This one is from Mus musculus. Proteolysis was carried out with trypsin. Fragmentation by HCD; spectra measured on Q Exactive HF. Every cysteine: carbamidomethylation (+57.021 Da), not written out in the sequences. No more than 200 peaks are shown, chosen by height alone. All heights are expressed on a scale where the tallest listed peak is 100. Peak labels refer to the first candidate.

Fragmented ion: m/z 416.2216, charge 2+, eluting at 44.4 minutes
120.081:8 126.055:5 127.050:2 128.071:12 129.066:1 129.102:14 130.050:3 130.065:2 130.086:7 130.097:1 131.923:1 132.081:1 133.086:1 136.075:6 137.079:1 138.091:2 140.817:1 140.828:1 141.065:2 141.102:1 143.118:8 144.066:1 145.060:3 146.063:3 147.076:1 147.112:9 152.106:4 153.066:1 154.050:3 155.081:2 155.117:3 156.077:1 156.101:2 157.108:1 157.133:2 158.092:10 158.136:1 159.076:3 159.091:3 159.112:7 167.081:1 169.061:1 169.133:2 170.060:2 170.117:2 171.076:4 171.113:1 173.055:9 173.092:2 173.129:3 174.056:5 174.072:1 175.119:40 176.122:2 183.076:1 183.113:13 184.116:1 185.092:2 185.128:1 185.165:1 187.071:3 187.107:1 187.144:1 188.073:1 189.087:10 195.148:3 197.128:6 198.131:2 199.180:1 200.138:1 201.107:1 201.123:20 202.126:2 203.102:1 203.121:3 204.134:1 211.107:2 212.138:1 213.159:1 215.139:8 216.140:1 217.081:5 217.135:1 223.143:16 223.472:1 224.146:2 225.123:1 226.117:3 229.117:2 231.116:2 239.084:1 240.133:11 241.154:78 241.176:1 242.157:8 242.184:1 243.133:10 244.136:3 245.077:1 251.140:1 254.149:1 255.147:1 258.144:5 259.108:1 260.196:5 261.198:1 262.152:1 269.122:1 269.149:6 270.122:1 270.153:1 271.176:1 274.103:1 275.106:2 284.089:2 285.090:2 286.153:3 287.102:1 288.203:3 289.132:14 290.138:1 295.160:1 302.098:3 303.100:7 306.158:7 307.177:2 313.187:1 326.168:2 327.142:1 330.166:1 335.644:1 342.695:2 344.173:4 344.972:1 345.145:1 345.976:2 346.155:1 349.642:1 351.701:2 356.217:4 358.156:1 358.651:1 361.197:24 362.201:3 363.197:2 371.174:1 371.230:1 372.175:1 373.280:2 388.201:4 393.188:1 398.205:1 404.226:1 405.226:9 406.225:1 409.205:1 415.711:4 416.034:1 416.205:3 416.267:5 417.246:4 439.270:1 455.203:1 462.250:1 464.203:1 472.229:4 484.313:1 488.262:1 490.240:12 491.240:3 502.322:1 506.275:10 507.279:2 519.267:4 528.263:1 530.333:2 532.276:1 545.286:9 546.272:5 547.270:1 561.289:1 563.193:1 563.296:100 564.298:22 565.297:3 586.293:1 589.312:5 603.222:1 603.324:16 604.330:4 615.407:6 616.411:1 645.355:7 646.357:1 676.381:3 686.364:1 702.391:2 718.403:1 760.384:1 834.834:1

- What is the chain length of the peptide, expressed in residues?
  The peptide has 7 residues.

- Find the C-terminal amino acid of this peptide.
  R (arginine).

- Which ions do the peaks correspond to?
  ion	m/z
y1 +R	175.119
y2 +M	306.158
y3 +S	393.188
y4 +P	490.240
y5 +V	589.312
y5²⁺	295.160
y6 +I	702.391
y6²⁺	351.701
b2 +EI	243.133
y1-H2O	157.108
y1-NH3	158.092
y2-NH3	289.132
y4-H2O	472.229
y5-H2O²⁺	286.153
y6-H2O²⁺	342.695
b2-H2O	225.123
a2	215.139
y1+i	176.122
a2+i	216.140
b2+i	244.136
y2-NH3+i	290.138
y4+i	491.240

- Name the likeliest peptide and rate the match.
  EIVPSMR (98%)